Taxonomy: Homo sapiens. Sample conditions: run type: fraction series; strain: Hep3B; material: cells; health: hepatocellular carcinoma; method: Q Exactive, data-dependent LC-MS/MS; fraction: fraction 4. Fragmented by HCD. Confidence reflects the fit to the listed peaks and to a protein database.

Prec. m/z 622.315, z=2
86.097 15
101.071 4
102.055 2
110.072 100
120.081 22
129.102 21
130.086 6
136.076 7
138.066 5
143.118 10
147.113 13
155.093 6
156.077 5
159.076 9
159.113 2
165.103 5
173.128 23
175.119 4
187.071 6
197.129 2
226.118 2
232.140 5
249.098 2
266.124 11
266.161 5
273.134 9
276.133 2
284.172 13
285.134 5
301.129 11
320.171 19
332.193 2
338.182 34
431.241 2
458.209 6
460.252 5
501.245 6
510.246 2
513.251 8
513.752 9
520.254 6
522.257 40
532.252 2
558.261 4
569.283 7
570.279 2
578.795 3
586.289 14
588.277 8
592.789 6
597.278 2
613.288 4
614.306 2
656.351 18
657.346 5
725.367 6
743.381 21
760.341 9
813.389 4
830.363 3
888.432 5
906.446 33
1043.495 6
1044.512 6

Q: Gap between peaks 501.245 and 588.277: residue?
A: With a residue mass of 87.032, serine (S) matches the gap of 87.032.

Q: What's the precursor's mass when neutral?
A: Applying (m/z − 1.00728) × 2 yields 1242.615 Da.

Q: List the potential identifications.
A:
#1 SIHYSPQFHK (confidence 0.99)

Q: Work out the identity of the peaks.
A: immonium H 110.072, y8(2+) 522.257, b3 338.182, y7 906.446, a2 173.128, immonium F 120.081, y1-H2O 129.102, y6 743.381, b3-H2O 320.171, y5 656.351, immonium L/I 86.097, y2 284.172, y1 147.113, int. HY 301.129, y8-H2O(2+)+i 513.752, int. HY-CO 273.134, y8-H2O(2+) 513.251, b5 588.277, immonium Y 136.076, b4 501.245, y8 1043.495, y1-NH3 130.086, y6-H2O 725.367, y2-H2O 266.161, y7-H2O 888.432, int. FH 285.134, b7 813.389, immonium Q 101.071, y9(2+) 578.795, int. QF 276.133, y9-NH3(2+) 570.279, y3 431.241, int. PQ 226.118, int. PQFH 510.246

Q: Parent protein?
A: Protein YIPF2 (YIPF2, Q9BWQ6), residues 152 to 161.

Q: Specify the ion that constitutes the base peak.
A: At m/z 110.072: immonium H, corresponding to the immonium ion of histidine.

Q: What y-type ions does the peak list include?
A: y1, y2, y3, y5, y6, y7, y8 and y9.